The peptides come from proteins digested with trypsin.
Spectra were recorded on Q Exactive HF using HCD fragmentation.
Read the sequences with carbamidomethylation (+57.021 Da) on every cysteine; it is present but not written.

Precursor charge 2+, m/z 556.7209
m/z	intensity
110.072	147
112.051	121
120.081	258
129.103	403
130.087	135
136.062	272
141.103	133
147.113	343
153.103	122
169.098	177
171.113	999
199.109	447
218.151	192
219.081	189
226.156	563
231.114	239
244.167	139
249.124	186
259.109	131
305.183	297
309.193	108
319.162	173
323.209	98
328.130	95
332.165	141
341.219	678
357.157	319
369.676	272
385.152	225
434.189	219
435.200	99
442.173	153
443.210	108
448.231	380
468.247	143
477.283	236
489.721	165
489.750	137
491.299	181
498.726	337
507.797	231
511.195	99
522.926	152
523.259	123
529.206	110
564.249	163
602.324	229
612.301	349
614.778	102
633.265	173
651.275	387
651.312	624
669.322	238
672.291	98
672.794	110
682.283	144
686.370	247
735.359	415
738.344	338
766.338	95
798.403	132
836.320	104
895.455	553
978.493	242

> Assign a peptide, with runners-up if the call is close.
EFS[Phospho]GGSYSAK (confident, 99%)

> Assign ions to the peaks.
  147.113 y1
  218.151 y2
  305.183 y3
  468.247 y4
  612.301 y6
  669.322 y7
  836.320 y8
  129.103 y1-H2O
  130.087 y1-NH3
  651.312 y7-H2O
  738.344 y8-H3PO4
  369.676 y8-H3PO4^2
  443.210 y9-H3PO4^2
  259.109 b2-H2O
  249.124 a2
  120.081 immonium F

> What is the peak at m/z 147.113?
Ion y1 is the peak at m/z 147.113: the last residue (K), charge 1+.

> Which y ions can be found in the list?
y1, y2, y3, y4, y6, y7 and y8.

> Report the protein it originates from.
Serine/threonine-protein kinase MRCK alpha (CDC42BPA, Q5VT25), residues 1649 to 1658.

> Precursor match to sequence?
The calculated value is m/z 556.7184, and the resulting error is +4.4 ppm.